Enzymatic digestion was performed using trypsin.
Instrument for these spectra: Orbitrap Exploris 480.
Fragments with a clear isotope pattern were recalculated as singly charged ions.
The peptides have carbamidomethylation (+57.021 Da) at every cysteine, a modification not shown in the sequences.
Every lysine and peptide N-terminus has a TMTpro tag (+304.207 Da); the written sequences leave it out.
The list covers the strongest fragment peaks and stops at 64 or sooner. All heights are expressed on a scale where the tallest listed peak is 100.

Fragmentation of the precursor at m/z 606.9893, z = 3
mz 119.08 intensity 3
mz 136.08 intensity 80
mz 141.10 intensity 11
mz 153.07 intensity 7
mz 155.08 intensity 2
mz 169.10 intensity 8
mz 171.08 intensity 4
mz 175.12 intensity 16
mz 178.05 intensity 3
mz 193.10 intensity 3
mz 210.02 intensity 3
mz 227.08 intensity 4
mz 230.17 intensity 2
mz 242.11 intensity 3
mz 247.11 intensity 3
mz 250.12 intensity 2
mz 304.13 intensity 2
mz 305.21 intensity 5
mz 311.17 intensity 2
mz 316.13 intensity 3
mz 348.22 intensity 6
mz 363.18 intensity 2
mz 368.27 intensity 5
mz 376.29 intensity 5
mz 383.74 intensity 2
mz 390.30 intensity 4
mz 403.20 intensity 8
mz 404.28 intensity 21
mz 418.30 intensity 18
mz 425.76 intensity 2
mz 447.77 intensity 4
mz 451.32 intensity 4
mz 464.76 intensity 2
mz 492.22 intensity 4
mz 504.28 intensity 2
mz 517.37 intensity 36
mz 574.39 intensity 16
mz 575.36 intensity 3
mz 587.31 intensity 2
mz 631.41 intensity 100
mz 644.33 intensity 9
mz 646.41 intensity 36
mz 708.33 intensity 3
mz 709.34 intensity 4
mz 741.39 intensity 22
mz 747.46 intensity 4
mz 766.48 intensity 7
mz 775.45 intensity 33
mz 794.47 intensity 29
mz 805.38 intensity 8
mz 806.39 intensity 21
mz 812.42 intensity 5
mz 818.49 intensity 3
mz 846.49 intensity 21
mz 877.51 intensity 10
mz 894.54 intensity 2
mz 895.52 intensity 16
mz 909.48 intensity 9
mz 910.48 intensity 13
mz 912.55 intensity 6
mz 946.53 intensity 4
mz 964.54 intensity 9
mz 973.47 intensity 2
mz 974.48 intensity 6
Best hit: VLEEAPAPGM[Oxidation]TLDR
Match probability: 0.99
Modified residues: oxidation on M10 | Calculated monoisotopic mass: 1817.9518 Da | Intensity explained: 36% | Cleavages seen: 9 of 13 | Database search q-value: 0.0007 | Measured neutral mass: 1817.946 Da | Order taken from the database: P6-A7, G9-M10, T11-D13
Matched peaks: 517.37 b2, 646.41 b3, 775.45 b4, 741.39 y7-CH4SO, 404.28 b1, 846.49 b5, 175.12 y1, 909.48 y9-CH4SO, 644.33 y6-CH4SO, 805.38 y7, 403.20 y7++, 305.21 cleaved tag, 376.29 a1, 812.42 y8-CH4SO, 747.46 a4, 708.33 y6, 818.49 a5, 973.47 y9, 587.31 y5-CH4SO, 504.28 y4